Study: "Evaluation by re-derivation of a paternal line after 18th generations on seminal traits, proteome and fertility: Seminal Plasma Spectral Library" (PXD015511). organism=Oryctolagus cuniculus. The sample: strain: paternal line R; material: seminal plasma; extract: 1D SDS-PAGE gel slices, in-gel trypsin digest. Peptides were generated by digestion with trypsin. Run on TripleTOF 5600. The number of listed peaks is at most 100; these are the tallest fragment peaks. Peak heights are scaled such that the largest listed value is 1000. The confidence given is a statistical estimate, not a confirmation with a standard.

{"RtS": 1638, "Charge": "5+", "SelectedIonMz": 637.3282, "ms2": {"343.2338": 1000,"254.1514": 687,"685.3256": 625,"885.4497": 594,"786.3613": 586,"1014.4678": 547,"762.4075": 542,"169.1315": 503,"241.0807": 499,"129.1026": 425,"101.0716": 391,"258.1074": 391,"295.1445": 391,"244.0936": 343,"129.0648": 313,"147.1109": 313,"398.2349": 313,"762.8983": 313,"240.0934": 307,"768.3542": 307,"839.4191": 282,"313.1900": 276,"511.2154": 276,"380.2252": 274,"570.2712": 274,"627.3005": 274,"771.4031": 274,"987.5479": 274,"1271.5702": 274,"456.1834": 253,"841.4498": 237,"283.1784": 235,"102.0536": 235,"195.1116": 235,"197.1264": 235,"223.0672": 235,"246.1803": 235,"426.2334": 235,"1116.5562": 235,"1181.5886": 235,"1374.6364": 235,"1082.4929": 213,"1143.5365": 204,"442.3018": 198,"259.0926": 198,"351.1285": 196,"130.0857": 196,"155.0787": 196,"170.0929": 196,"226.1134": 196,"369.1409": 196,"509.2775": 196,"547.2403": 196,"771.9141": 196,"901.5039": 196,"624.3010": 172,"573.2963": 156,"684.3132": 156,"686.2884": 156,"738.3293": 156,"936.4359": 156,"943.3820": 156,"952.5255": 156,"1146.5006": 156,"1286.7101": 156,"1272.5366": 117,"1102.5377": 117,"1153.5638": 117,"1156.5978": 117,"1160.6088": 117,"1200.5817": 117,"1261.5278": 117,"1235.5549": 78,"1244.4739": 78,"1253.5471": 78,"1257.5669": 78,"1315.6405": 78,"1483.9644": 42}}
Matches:
* ASIPSKEQDTVEEQVPGTGLESSKDQVPVK	90%
Monoisotopic mass: 3181.5990 Da
Error: +1.8 ppm
Cleavages seen: 9 of 29
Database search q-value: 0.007
Measured neutral mass: 3181.605 Da
Labelled peaks: 343.2338 = y3, 254.1514 = b3-H2O, 762.4075 = y15-H2O^2, 129.1026 = y1-H2O, 101.0716 = Imm-Q, 147.1109 = y1, 398.2349 = y7-H2O^2, 762.8983 = y15-NH3^2, 771.4031 = y15^2, 987.5479 = y9, 841.4498 = b8, 102.0536 = Imm-E, 246.1803 = y2, 426.2334 = int PGTGL, 442.3018 = y4, 130.0857 = y1-NH3, 1286.7101 = y12, 1156.5978 = b11